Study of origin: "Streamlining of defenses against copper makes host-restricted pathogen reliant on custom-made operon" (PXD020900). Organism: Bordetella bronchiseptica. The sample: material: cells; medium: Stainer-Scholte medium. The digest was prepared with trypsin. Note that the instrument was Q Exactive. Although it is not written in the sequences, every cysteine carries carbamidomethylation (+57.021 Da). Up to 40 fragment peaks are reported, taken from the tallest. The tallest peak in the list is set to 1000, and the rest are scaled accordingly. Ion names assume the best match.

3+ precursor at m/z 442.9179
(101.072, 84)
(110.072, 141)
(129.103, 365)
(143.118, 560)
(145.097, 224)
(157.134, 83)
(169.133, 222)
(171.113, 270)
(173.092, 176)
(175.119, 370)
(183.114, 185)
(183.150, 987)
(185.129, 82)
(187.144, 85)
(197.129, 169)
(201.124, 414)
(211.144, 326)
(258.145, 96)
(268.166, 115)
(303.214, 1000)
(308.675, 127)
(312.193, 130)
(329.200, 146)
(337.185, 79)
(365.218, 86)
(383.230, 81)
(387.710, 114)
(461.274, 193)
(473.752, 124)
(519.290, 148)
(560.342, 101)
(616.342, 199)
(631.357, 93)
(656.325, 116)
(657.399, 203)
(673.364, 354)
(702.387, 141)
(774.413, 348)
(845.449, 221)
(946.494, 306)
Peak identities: 143.118 [a2] | 145.097 [internal TA-CO] | 171.113 [b2] | 173.092 [internal TA] | 175.119 [y1] | 183.150 [internal PL-CO] | 211.144 [internal PL] | 268.166 [b3] | 303.214 [y2] | 308.675 [y5++] | 312.193 [internal PLT] | 337.185 [y6++] | 383.230 [internal APLT] | 387.710 [y7++] | 473.752 [y9++] | 519.290 [y4] | 616.342 [y5] | 673.364 [y6] | 774.413 [y7] | 845.449 [y8] | 946.494 [y9]
Assignment: VAPLTATGPTDKR, 99%
Share of listed intensity explained: 68% | Bonds covered: 10 of 12 | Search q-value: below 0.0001 | Precursor neutral mass: 1325.732 Da